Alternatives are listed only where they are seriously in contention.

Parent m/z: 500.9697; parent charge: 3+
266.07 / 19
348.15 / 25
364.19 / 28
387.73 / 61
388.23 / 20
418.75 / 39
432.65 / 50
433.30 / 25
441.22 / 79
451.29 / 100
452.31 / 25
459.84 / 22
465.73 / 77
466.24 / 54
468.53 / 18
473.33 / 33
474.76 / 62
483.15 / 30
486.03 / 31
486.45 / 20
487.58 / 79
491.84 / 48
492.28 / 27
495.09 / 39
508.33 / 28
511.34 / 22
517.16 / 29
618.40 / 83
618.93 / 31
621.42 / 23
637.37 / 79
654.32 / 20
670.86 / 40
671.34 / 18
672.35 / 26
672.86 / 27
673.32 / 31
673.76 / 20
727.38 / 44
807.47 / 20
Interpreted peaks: 451.29 (y1+); 637.37 (y2+); 727.38 (b4+); 364.19 (b4++); 432.65 (b5++); 495.09 (parent-H2O+++); 452.31 (y1+ isotope)
Rank 1: [TMTpro]-THLAHWK[TMTpro] [very likely]
Precursor error: +1.0 ppm; Bond coverage: 3 of 6

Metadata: Species: Streptomyces formicae. Sample details: material: whole-cell biomass; medium: SFM agar; time: 5 days growth. The peptides result from digestion with trypsin. Which instrument and fragmentation? Orbitrap Eclipse and CID. Low-resolution MS/MS; allow 0.5 m/z on fragment masses.